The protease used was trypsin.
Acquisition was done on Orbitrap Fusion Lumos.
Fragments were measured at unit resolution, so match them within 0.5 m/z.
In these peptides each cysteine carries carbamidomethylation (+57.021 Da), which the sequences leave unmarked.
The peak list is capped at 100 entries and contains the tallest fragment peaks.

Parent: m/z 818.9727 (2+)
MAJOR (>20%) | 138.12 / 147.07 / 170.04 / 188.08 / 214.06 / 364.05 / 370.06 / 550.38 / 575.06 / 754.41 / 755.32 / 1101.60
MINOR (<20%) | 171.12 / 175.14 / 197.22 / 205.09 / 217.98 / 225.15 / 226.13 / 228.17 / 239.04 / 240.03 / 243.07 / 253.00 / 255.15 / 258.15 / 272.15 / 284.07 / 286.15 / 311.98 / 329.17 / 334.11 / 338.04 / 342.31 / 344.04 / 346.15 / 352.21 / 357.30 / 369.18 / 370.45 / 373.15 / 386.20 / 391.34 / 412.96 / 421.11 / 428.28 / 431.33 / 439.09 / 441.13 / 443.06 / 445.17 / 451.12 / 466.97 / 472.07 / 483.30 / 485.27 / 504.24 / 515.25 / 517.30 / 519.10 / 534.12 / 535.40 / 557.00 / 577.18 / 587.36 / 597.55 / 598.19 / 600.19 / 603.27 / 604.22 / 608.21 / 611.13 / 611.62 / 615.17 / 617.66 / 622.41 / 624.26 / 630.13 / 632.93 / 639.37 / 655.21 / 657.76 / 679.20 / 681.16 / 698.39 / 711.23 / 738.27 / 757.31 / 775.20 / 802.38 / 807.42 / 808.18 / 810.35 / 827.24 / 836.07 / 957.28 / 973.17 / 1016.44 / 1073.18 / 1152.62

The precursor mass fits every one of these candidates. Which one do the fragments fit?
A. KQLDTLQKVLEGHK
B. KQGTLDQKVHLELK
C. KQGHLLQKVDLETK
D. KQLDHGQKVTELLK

Option: D; peptide: KQLDHGQKVTELLK. Matched b and y ions stand at 9 for A, 6 for B, 6 for C and 13 for D.

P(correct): 0.99
Interpreted peaks: 147.07: y1, 370.06: b3, 485.27: b4, 622.41: b5, 239.04: b2-H2O, 1152.62: y10, 679.20: b6, 807.42: b7, 373.15: y3, 352.21: b3-H2O, 603.27: y5, 342.31: a3